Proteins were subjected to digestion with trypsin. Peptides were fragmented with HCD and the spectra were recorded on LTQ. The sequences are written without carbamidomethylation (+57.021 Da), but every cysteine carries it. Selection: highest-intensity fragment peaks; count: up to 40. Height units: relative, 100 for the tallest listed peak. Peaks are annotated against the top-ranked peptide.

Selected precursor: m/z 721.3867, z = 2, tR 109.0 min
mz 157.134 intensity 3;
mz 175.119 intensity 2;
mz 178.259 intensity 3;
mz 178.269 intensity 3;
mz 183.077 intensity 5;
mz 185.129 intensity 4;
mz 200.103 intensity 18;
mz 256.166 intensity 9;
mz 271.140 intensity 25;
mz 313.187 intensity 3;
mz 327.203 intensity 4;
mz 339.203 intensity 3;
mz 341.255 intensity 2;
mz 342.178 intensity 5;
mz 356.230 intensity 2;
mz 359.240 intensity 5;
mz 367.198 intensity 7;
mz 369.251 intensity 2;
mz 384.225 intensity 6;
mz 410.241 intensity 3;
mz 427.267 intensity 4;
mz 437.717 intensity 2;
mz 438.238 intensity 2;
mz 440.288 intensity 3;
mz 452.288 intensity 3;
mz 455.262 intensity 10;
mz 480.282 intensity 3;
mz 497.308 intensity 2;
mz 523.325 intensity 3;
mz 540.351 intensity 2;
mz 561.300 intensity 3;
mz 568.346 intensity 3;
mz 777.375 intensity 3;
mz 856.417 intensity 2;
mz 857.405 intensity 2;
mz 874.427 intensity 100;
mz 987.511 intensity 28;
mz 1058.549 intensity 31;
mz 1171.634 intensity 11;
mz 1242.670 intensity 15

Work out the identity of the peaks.
175.119 [y1 +R], 359.240 [y3 +IA], 561.300 [y5 +SD], 777.375 [y7 +SE], 874.427 [y8 +P], 437.717 [y8++], 987.511 [y9 +L], 1058.549 [y10 +A], 1171.634 [y11 +L], 1242.670 [y12 +A], 200.103 [b2 +AQ], 271.140 [b3 +A], 384.225 [b4 +L], 455.262 [b5 +A], 568.346 [b6 +L], 856.417 [y8-H2O], 857.405 [y8-NH3], 183.077 [b2-NH3], 367.198 [b4-NH3], 438.238 [b5-NH3], 356.230 [a4], 427.267 [a5], 540.351 [a6], 157.134 [internal AL-CO], 185.129 [internal AL], 256.166 [internal ALA], 313.187 [internal QAL], 369.251 [internal ALAL]

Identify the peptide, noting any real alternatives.
1) AQALALPSESDIAR 99%

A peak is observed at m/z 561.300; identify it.
The peak at m/z 561.300 is y5: the last 5 residues (SDIAR), charge 1+.